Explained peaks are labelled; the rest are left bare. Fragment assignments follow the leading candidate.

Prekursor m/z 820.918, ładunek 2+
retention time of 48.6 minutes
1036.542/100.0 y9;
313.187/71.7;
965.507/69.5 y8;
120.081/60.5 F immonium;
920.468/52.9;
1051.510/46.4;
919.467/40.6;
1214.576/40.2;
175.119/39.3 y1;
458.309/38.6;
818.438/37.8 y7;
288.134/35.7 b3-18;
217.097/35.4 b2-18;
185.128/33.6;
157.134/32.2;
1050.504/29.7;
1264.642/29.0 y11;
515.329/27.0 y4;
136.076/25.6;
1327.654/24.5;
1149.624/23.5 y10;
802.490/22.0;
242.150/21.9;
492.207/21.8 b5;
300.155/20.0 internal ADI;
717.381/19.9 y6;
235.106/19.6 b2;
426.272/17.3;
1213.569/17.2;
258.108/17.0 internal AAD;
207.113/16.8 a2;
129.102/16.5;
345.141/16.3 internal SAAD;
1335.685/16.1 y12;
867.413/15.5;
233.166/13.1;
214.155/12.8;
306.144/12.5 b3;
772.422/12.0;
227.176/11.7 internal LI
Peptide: FSAADIAFTSDLINR, very strong
Mods: none
Chemical formula: C73H113N19O24
Calculated mass: 1639.8206 Da
Bond coverage: 10 of 14
Measured neutral mass: 1639.821 Da
Looks chimeric with: AIQLYMGSMADAVIR (2+, m/z 819.92): b2 = 185.128; b3 = 313.187; b4 = 426.272; y4 = 458.309; y9 = 919.467; y10 = 1050.504; y11 = 1213.569

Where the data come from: The proteins had been digested by trypsin. Mass spectrometer used: Q Exactive.